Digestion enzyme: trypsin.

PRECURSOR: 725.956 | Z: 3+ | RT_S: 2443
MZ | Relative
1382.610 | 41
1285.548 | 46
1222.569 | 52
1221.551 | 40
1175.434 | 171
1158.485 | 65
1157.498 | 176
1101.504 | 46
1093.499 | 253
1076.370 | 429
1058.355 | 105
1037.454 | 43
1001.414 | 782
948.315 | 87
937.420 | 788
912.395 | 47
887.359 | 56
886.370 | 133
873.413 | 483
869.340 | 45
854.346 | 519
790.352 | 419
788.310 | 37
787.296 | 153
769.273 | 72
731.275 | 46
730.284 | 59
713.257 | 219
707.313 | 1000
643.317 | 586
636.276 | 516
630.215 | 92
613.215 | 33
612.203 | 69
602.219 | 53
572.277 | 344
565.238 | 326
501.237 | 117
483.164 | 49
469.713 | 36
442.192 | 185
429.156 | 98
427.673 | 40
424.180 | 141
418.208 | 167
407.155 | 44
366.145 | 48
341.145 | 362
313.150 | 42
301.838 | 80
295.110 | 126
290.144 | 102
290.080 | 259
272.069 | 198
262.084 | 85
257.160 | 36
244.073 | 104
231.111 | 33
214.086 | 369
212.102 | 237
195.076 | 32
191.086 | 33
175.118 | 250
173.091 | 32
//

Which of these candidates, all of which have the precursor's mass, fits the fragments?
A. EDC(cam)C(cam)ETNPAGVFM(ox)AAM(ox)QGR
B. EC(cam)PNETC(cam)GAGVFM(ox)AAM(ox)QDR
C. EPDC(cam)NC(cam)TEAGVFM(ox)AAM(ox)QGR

The answer is B, EC(cam)PNETC(cam)GAGVFM(ox)AAM(ox)QDR. Series b and y, matched ions: 2 for A, 17 for B and 1 for C.

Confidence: near certain, 99%
Annotated peaks: y6 = 707.313 | y8-CH4SO = 937.420 | y8 = 1001.414 | y6-CH4SO = 643.317 | y7 = 854.346 | y5 = 636.276 | b10 = 1076.370 | y7-CH4SO = 790.352 | int(PNE) = 341.145 | y5-CH4SO = 572.277 | y4 = 565.238 | b2 = 290.080 | y10-CH4SO = 1093.499 | y1 = 175.118 | int(PN) = 212.102 | b6-H2O = 713.257 | b2-H2O = 272.069 | int(PNET) = 442.192 | y10 = 1157.498 | b11 = 1175.434 | y3 = 418.208 | y16-H2O²⁺ = 886.370 | int(FM(ox)) = 295.110 | y4-CH4SO = 501.237 | b10-H2O = 1058.355 | y2 = 290.144 | b5 = 630.215 | b8 = 948.315 | a2 = 262.084 | b5-H2O = 612.203 | a5 = 602.219 | b4-H2O = 483.164 | int(FM(ox)A) = 366.145 | b6 = 731.275 | y12 = 1285.548 | y7²⁺ = 427.673